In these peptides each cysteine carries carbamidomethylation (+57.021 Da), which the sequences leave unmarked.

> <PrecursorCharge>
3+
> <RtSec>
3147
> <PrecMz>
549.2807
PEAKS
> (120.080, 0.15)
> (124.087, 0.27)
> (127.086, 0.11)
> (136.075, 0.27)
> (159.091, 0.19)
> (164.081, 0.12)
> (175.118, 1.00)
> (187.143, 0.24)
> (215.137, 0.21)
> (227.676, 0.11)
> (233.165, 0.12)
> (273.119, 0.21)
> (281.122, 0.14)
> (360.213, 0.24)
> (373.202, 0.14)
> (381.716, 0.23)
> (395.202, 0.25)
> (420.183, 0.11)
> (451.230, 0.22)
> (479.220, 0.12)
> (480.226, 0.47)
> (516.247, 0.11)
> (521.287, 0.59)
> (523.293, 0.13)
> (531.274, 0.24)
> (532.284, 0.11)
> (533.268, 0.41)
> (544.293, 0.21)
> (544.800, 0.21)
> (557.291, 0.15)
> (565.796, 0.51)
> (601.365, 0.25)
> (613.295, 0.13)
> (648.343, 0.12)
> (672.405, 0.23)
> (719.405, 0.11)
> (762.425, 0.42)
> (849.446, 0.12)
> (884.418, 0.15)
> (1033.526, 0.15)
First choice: ITWDPPSSPVK(+43.01)GYR
Estimated probability: 80%
Precursor neutral mass: 1644.820 Da
Peak annotations:
136.075 → imm. Y
159.091 → imm. W
175.118 → y1
187.143 → a2
215.137 → b2
373.202 → y6-NH3++
381.716 → y6++
395.202 → y3
516.247 → b4
557.291 → y10-NH3++
565.796 → y10++
613.295 → b5
648.343 → y5-NH3
762.425 → y6
849.446 → y7
884.418 → b8
1033.526 → y9

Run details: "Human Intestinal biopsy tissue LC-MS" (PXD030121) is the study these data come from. Sample: Homo sapiens. Sample conditions: material: colon biopsy tissue; clinical group: severe ulcerative colitis; treatment: none (no infliximab history). The enzyme used for digestion was trypsin. Spectra from Orbitrap Exploris 480, fragmentation method HCD.